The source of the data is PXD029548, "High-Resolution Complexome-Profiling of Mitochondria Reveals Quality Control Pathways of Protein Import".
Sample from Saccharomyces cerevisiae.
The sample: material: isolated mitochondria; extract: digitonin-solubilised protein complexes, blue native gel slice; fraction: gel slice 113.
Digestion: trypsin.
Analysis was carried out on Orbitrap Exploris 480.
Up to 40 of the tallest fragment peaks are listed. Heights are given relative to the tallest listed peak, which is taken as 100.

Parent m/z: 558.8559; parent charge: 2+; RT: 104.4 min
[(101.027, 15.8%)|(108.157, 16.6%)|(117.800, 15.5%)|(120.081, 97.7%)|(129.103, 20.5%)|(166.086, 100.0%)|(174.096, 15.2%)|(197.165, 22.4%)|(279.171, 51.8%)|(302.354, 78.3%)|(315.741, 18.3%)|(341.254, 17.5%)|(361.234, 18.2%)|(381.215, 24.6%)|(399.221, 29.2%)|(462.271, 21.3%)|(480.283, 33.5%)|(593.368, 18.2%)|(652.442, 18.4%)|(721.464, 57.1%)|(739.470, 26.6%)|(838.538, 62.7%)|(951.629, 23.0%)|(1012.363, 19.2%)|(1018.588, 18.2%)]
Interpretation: KVLPTLSVLF - 0.99
Mods: none
Share of listed intensity explained: 60%
Backbone bonds with an ion: 5 of 9
Species: Saccharomyces cerevisiae
Precursor neutral mass: 1115.697 Da
Peptide ends: one end was not made by the enzyme
Order not fixed by the main ion series: K1-L3, P4-L6
Ion assignments: 120.08 [immonium F], 166.09 [y1], 279.17 [y2], 341.25 [b3], 361.23 [b7-18(2+)], 399.22 [int(PTLS)], 652.44 [b6], 721.46 [b7-18], 739.47 [b7], 838.54 [b8], 951.63 [b9]